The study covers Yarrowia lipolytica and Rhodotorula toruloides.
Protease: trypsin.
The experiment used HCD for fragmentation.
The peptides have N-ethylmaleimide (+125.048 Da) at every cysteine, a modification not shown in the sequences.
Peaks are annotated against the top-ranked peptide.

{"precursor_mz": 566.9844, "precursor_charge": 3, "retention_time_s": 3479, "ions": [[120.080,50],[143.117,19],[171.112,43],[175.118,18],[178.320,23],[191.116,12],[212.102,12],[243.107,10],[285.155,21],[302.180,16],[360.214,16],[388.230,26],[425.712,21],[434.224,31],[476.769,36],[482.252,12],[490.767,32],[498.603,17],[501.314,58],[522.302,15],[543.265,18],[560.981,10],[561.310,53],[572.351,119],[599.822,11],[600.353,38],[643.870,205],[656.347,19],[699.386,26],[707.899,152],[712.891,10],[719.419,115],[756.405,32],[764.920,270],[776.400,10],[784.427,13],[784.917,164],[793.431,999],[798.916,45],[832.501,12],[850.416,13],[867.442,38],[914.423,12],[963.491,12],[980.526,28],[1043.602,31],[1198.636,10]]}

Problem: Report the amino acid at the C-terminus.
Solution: Arginine, R.

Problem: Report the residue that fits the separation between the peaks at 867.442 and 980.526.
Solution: The step is 113.084; leucine or isoleucine (L/I) has residue mass 113.084 and matches it.

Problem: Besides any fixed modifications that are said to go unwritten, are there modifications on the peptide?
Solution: Nope.

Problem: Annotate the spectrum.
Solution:
- 175.12: y(1)
- 388.23: y(3)
- 501.31: y(4)
- 572.35: y(5)
- 719.42: y(6)
- 360.21: y(6)++
- 832.50: y(7)
- 1043.60: y(9)
- 522.30: y(9)++
- 600.35: y(10)++
- 643.87: y(11)++
- 707.90: y(12)++
- 764.92: y(13)++
- 793.43: y(14)++
- 171.11: b(2)
- 285.16: b(3)
- 656.35: b(6)
- 867.44: b(8)
- 434.22: b(8)++
- 980.53: b(9)
- 490.77: b(9)++
- 1198.64: b(11)
- 599.82: b(11)++
- 699.39: y(12)-NH3++
- 756.41: y(13)-NH3++
- 784.43: y(14)-H2O++
- 784.92: y(14)-NH3++
- 850.42: b(8)-NH3
- 425.71: b(8)-NH3++
- 963.49: b(9)-NH3
- 482.25: b(9)-NH3++
- 143.12: a(2)
- 560.98: prec-H2O+++
- 561.31: prec-NH3+++
- 212.10: int(PN)
- 243.11: int(NQ)
- 120.08: immonium F

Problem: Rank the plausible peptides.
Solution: IGNQSRPNIFALNVR
Posterior probability: 0.99
Other candidates: none in contention

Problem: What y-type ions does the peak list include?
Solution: y1, y3, y4, y5, y6, y7, y9, y10, y11, y12, y13 and y14.

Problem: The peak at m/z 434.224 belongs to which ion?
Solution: The peak at m/z 434.224 is assigned to b(8)++, which represents the first 8 residues (IGNQSRPN), charge 2+.